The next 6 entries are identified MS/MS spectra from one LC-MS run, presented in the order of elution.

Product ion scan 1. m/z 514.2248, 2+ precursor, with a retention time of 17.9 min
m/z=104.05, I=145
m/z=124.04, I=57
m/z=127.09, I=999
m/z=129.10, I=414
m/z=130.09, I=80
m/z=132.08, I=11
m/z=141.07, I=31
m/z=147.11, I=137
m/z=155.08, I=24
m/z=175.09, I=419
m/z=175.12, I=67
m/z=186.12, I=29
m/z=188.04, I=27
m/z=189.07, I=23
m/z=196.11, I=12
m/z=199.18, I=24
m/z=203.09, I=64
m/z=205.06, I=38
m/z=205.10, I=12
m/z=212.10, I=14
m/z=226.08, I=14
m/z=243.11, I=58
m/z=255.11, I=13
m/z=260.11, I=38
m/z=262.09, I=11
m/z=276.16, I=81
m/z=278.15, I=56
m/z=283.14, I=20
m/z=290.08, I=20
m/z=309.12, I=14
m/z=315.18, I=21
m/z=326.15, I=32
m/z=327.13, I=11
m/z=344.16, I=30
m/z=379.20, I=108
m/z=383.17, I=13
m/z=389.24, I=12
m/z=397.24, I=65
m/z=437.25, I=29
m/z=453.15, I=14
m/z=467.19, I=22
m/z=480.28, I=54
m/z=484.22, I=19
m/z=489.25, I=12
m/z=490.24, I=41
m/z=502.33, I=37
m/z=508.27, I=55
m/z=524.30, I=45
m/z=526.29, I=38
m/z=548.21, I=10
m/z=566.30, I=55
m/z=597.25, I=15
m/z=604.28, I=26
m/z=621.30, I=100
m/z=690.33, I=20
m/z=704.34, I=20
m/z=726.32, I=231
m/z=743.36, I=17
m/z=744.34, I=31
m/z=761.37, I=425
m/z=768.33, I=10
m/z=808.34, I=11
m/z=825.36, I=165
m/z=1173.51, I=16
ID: AMGM(+15.99)NQTMK [99%]
PTMs: oxidation on M4
Matched intensity: 49%
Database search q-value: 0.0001
Precursor neutral mass: 1026.435 Da
Order taken from the database: A1-M2, N5-Q6
What each peak is: 104.05: immonium M, 129.10: y1-H2O+, 130.09: y1-NH3+, 147.11: y1+, 175.09: a2+, 203.09: b2+, 260.11: b3+, 278.15: y2+, 326.15: internal NQT-H2O, 344.16: internal NQT, 379.20: y3+, 489.25: y4-H2O+, 490.24: y4-NH3+, 604.28: y5-NH3+, 621.30: y5+, 704.34: y6-CH4SO+, 761.37: y7-CH4SO+, 768.33: y6+, 825.36: y7+

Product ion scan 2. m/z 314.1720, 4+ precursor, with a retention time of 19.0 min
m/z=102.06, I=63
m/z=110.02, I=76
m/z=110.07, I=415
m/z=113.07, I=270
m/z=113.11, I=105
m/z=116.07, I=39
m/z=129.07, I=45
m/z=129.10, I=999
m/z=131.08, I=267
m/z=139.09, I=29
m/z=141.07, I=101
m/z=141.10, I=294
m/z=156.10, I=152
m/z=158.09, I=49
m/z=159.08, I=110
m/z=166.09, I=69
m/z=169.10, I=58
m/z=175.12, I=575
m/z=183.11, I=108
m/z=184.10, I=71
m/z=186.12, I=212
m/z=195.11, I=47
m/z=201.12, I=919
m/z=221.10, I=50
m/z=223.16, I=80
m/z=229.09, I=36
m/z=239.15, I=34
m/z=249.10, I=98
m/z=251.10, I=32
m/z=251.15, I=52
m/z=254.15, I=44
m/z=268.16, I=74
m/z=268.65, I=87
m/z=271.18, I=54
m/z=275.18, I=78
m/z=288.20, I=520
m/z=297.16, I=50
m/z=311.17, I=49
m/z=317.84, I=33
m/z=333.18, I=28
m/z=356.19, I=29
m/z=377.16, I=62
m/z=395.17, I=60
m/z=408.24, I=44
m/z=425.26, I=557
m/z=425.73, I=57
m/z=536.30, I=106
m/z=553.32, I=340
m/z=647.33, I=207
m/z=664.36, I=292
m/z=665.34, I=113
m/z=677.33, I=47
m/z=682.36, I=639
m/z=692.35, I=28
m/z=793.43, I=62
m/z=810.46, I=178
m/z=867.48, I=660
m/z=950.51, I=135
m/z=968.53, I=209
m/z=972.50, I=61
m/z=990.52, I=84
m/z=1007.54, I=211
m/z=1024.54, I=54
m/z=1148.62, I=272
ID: DLGTGKEQHIR [99%]
PTMs: none
Matched intensity: 66%
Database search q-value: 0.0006
Precursor neutral mass: 1252.659 Da
Order taken from the database: D1-G3
What each peak is: 102.06: immonium E, 110.07: immonium H, 131.08: internal GT-CO, 141.07: internal GT-H2O, 158.09: y1-NH3+, 159.08: internal GT, 175.12: y1+, 186.12: internal GK, 201.12: a2+, 223.16: internal HI-CO, 251.15: internal HI, 268.65: y4-NH3++, 271.18: y2-NH3+, 288.20: y2+, 377.16: internal EQH-H2O, 395.17: internal EQH, 408.24: y3-NH3+, 425.26: y3+, 425.73: y7-NH3++, 536.30: y4-NH3+, 553.32: y4+, 664.36: y5-H2O+, 665.34: y5-NH3+, 682.36: y5+, 793.43: y6-NH3+, 810.46: y6+, 867.48: y7+, 950.51: y8-H2O+, 968.53: y8+, 1007.54: y9-H2O+

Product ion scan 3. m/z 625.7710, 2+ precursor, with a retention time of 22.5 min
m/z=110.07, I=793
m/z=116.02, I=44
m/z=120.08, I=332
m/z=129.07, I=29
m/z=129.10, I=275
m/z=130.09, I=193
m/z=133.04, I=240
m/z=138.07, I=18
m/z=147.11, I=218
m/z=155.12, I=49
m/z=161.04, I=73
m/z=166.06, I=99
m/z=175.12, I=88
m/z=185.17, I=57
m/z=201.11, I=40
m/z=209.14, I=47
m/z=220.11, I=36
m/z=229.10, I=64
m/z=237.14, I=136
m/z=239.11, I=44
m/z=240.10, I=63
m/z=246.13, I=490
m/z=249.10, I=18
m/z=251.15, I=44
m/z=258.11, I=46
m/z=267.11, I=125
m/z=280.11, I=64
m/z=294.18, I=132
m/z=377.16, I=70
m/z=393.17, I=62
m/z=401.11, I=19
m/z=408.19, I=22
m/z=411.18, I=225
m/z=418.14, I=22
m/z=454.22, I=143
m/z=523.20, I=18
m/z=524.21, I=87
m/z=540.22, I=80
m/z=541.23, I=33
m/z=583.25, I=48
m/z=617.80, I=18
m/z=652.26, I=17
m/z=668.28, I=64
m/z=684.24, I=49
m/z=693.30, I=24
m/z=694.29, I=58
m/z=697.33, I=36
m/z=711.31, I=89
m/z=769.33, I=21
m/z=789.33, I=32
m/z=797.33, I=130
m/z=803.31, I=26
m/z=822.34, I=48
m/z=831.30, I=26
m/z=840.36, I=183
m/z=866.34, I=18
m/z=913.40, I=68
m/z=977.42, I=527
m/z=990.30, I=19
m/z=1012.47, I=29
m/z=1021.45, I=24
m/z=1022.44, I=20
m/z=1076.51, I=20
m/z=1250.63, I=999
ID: C(+57.02)LHEQEC(+57.02)FK [99%]
PTMs: carbamidomethylation on C1 and carbamidomethylation on C7
Matched intensity: 67%
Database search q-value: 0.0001
Precursor neutral mass: 1249.527 Da
Order taken from the database: C1-L2
What each peak is: 110.07: immonium H, 120.08: immonium F, 129.10: y1-H2O+, 130.09: y1-NH3+, 133.04: a1+, 147.11: y1+, 239.11: internal HE-CO, 240.10: internal EQ-H2O, 246.13: a2+, 249.10: internal HE-H2O, 251.15: internal LH, 258.11: internal EQ, 267.11: internal HE, 294.18: y2+, 393.17: b3-H2O+, 411.18: b3+, 418.14: internal QEC(+57.02), 454.22: y3+, 524.21: internal HEQE, 540.22: b4+, 583.25: y4+, 668.28: b5+, 693.30: y5-H2O+, 694.29: y5-NH3+, 711.31: y5+, 769.33: a6+, 797.33: b6+, 822.34: y6-H2O+, 840.36: y6+, 977.42: y7+

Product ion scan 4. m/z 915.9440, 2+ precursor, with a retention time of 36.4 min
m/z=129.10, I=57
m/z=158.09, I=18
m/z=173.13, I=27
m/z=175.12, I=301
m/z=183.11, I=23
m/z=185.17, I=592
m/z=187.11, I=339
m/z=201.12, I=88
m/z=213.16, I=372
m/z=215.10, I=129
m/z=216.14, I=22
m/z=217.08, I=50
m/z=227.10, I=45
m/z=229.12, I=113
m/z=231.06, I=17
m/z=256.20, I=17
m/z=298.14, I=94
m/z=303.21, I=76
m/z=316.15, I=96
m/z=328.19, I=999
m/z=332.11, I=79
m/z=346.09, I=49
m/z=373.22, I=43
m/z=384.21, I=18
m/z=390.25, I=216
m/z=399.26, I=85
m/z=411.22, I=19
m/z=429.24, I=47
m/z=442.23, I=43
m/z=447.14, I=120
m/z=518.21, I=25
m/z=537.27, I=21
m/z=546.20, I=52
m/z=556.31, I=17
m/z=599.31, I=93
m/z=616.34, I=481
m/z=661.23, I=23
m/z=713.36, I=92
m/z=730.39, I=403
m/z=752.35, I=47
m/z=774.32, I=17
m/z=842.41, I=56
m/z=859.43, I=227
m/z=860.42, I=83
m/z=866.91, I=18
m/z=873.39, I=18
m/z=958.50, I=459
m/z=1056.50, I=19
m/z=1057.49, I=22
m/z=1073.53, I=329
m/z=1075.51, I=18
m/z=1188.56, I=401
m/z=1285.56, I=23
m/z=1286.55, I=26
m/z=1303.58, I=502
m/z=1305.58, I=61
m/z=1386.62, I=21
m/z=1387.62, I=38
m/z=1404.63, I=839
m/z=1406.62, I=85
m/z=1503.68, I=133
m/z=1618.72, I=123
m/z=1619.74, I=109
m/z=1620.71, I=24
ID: VLDVTDDDVENPESKR [99%]
PTMs: none
Matched intensity: 90%
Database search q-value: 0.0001
Precursor neutral mass: 1829.873 Da
Order taken from the database: V1-L2, P12-E13
What each peak is: 158.09: y1-NH3+, 173.13: internal VT-CO, 175.12: y1+, 183.11: internal VT-H2O, 185.17: a2+, 187.11: internal DV-CO, 201.12: internal VT, 213.16: b2+, 215.10: internal DV, 216.14: internal SK, 217.08: internal TD, 227.10: internal PE, 229.12: internal LD, 231.06: internal DD, 298.14: internal DVT-H2O, 303.21: y2+, 316.15: internal DVT, 328.19: b3+, 332.11: internal TDD, 346.09: internal DDD, 373.22: y3-NH3+, 390.25: y3+, 429.24: internal LDVT, 442.23: internal PESK, 447.14: internal TDDD, 537.27: y9++, 599.31: y5-NH3+, 616.34: y5+, 713.36: y6-NH3+, 730.39: y6+, 752.35: y13++, 842.41: y7-NH3+, 859.43: y7+, 873.39: b8+, 958.50: y8+, 1056.50: y9-NH3+, 1073.53: y9+, 1188.56: y10+, 1285.56: y11-H2O+, 1286.55: y11-NH3+, 1303.58: y11+, 1386.62: y12-H2O+, 1404.63: y12+, 1618.72: y14+

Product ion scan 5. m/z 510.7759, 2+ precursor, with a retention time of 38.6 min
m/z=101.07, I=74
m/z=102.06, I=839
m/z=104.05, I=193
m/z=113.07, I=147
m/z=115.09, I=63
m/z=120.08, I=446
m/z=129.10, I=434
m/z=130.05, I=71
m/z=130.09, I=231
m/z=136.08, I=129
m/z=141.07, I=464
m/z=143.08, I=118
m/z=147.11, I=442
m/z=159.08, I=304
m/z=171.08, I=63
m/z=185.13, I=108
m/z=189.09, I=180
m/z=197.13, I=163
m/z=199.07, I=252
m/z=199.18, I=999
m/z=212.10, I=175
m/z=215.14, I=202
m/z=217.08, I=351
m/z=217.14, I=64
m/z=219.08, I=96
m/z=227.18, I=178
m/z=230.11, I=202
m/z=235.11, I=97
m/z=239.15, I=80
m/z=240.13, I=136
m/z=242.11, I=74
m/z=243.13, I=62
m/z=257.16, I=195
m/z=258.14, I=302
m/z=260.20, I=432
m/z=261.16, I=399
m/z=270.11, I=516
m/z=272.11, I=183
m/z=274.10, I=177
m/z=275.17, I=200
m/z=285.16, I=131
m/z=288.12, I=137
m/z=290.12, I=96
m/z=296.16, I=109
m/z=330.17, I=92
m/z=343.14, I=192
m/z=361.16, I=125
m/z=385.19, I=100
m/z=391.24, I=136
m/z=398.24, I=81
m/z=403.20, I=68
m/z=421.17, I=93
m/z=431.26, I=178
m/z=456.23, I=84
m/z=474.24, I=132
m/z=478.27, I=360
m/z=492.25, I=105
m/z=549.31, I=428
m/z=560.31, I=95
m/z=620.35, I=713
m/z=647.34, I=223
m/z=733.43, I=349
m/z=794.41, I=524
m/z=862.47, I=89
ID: ASELAASMIK [99%]
PTMs: none
Matched intensity: 48%
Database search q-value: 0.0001
Precursor neutral mass: 1019.537 Da
Order taken from the database: A1-S2
What each peak is: 102.06: immonium E, 104.05: immonium M, 129.10: y1-H2O+, 130.09: y1-NH3+, 141.07: b2-H2O+, 147.11: y1+, 159.08: b2+, 212.10: internal AAS-H2O, 230.11: internal AAS, 260.20: y2+, 270.11: b3-H2O+, 272.11: internal ASM-H2O, 288.12: b3+, 290.12: internal ASM, 330.17: internal SEL, 361.16: internal AASM, 391.24: y3+, 403.20: internal ASMI, 478.27: y4+, 549.31: y5+, 620.35: y6+, 733.43: y7+, 862.47: y8+
Likely also present: IIFSEGVQK [z=2] - 227.18: b2+, 275.17: y2+, 431.26: y4+, 560.31: y5+, 647.34: b6+, 794.41: y7+

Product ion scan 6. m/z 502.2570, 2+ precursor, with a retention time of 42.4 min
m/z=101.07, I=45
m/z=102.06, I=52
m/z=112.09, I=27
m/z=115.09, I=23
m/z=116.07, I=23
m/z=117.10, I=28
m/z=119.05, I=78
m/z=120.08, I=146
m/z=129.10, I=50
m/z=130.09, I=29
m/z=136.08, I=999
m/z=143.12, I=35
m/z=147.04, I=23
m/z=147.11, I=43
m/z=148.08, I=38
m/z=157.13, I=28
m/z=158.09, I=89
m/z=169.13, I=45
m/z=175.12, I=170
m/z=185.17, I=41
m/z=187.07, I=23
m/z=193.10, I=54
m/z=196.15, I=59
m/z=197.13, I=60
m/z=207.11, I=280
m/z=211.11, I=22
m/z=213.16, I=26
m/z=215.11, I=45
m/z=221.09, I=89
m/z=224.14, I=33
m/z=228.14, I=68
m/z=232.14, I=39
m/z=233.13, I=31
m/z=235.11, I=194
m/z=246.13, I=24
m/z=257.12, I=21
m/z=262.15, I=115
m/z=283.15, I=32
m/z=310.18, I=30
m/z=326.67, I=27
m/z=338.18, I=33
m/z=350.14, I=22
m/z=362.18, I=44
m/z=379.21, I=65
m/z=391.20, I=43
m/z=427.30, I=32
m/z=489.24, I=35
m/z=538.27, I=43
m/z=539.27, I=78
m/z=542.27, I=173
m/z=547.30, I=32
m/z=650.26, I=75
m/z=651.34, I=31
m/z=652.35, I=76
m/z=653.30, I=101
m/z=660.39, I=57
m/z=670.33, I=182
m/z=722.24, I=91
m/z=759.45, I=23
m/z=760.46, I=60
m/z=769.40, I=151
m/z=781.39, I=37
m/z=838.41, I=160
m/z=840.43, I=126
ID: YAVQYFGR [99%]
PTMs: none
Matched intensity: 60%
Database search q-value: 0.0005
Precursor neutral mass: 1002.499 Da
Order taken from the database: none
What each peak is: 101.07: immonium Q, 112.09: immonium R-NH3, 120.08: immonium F, 136.08: immonium Y, 158.09: y1-NH3+, 175.12: y1+, 207.11: a2+, 215.11: y2-NH3+, 228.14: internal VQ, 232.14: y2+, 235.11: b2+, 362.18: y3-NH3+, 379.21: y3+, 391.20: internal VQY, 538.27: internal VQYF, 542.27: y4+, 653.30: y5-NH3+, 670.33: y5+, 769.40: y6+, 840.43: y7+

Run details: Experimental condition: organism: Treponema sp. T19; material: cell pellet. Enzyme: trypsin. Instrument for these spectra: Q Exactive.